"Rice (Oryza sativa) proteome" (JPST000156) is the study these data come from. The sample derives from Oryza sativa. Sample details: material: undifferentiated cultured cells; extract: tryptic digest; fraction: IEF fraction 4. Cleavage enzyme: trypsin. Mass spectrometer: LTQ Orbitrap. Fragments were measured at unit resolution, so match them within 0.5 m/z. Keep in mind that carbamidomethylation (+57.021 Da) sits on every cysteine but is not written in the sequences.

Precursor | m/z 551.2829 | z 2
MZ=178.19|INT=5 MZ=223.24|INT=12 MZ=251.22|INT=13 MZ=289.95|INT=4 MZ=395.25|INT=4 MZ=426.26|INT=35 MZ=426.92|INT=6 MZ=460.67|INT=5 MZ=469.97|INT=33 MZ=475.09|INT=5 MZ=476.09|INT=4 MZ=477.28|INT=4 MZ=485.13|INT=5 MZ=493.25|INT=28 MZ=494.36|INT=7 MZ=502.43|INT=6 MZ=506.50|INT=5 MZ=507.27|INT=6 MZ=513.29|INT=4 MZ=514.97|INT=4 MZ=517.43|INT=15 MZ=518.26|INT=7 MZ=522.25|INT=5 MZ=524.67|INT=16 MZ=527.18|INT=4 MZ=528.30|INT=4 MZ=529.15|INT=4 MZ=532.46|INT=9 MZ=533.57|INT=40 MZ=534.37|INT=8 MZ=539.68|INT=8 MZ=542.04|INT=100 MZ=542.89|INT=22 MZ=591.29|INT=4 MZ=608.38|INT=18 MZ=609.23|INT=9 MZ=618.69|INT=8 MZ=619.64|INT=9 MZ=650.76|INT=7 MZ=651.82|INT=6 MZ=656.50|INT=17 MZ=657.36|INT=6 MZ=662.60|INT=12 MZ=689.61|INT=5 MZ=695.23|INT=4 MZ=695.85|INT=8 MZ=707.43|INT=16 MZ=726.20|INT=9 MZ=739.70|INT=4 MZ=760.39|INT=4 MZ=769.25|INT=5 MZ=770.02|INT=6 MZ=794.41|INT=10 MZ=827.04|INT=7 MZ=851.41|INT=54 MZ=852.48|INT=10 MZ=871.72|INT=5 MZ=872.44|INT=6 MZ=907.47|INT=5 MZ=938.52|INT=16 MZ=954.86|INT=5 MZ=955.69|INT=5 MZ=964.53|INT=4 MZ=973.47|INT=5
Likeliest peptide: YSGSVDAFKK
ID confidence: very high
Mass error: +0.9 ppm
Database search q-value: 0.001
Stretches of unproven order: A7-K10
Annotated peaks:
- y4, 493.25
- y5, 608.38
- y6, 707.43
- y7, 794.41
- y8, 851.41
- y8++, 426.26
- y9, 938.52
- y9++, 469.97
- b2, 251.22
- b4, 395.25
- a2, 223.24
- p-H2O++, 542.04
- y8 M+1, 852.48